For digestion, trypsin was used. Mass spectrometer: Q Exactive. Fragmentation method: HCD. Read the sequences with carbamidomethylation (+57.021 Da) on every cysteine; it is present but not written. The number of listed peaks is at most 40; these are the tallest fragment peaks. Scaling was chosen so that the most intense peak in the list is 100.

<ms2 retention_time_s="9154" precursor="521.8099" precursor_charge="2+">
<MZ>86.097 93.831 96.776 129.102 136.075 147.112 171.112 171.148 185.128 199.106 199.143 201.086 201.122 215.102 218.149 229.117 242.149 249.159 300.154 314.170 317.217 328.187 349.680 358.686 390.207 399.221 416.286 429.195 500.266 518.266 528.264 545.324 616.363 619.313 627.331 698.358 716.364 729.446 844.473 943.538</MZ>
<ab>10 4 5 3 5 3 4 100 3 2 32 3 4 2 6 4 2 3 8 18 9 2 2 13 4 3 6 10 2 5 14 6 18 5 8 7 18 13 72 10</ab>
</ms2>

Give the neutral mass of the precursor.
1041.605 Da, the result of (m/z minus 1.00728) times 2.

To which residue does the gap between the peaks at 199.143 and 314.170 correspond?
Difference 115.027, in line with aspartate (D) (residue mass 115.027).

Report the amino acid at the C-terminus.
K, that is, lysine.

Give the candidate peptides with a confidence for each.
VVDLAEVVAK
Match confidence: confident, 99%

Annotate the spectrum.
{"86.097": "Imm-L/I", "129.102": "y1-H2O", "147.112": "y1", "171.112": "internal VA", "171.148": "a2", "185.128": "internal LA", "199.143": "b2", "201.086": "internal AE", "201.122": "y2-NH3", "215.102": "internal VD", "218.149": "y2", "229.117": "internal DL", "300.154": "internal DLA", "314.170": "b3", "317.217": "y3", "328.187": "internal VDL", "399.221": "internal VDLA", "416.286": "y4", "429.195": "internal DLAE", "545.324": "y5", "616.363": "y6", "627.331": "b6", "729.446": "y7", "844.473": "y8", "943.538": "y9"}
Likely also present: ETYIALGVPTQSAGR (3+), giving y4 390.207, y5 518.266, y6 619.313, y7 716.364